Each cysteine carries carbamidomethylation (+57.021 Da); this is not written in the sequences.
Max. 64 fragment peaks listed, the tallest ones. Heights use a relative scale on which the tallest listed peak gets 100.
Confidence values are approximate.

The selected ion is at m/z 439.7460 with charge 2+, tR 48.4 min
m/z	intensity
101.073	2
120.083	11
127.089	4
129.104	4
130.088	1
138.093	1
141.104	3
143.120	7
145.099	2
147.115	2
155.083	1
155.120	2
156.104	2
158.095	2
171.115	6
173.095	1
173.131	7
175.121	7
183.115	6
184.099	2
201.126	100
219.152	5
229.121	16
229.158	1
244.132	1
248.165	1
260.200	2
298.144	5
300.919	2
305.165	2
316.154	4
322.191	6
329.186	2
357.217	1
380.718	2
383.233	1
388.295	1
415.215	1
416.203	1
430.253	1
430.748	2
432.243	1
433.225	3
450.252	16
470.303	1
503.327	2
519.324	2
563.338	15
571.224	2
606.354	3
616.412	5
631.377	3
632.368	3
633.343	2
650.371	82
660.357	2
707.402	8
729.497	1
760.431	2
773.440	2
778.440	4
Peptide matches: {"DLSLQFR": "99%"}
Chemical formula: C39H63N11O12 | Calculated mass: 877.4658 Da | Mass error: +13.3 ppm | Backbone bonds with an ion: 5 of 6 | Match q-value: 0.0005 | From protein: Anaerobic ribonucleoside-triphosphate reductase-activating protein (nrdG, A0AAW8RCM1) | Residues: 153-159 | Organism: Carnobacterium divergens | Precursor neutral mass: 877.477 Da
Fragment assignments: 175.121 [y1+ +R] | 322.191 [y2+ +F] | 450.252 [y3+ +Q] | 563.338 [y4+ +L] | 650.371 [y5+ +S] | 229.121 [b2+ +DL] | 316.154 [b3+ +S] | 158.095 [y1-NH3+] | 305.165 [y2-NH3+] | 432.243 [y3-H2O+] | 433.225 [y3-NH3+] | 633.343 [y5-NH3+] | 298.144 [b3-H2O+] | 201.126 [a2+] | 329.186 [internal SLQ] | 101.073 [immonium Q] | 120.083 [immonium F]

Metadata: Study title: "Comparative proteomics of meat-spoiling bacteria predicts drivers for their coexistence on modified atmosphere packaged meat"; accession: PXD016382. Enzymatic digestion was performed using trypsin. How were the spectra acquired? On Q Exactive HF-X, using HCD.